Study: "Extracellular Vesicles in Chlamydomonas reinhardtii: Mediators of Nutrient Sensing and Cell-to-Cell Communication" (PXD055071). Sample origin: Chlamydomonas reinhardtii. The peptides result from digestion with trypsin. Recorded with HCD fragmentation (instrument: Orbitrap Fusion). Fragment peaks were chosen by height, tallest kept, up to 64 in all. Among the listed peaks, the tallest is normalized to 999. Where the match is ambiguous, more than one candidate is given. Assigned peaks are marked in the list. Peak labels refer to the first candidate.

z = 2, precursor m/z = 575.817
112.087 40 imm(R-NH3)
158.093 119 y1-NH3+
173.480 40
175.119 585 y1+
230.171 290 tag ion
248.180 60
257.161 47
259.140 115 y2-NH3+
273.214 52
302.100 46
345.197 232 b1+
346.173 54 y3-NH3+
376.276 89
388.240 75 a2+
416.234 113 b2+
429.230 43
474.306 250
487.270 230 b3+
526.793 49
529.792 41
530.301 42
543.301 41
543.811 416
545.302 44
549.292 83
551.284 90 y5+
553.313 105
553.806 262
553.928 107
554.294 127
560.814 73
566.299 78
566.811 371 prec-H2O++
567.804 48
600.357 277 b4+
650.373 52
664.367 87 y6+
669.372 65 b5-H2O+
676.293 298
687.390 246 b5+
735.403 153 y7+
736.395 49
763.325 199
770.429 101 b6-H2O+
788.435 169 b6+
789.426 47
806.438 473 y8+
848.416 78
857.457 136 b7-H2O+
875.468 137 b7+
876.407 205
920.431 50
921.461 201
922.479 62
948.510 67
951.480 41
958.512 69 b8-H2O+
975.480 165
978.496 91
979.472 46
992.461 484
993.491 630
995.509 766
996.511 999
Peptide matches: {"[TMT6plex]-DAALSTSTR": 0.99}
Calculated monoisotopic mass: 1149.6193 Da
Intensity explained: 39%
Bond coverage: 8 of 8
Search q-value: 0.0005
Organism: Chlamydomonas reinhardtii
Order not fixed by the main ion series: none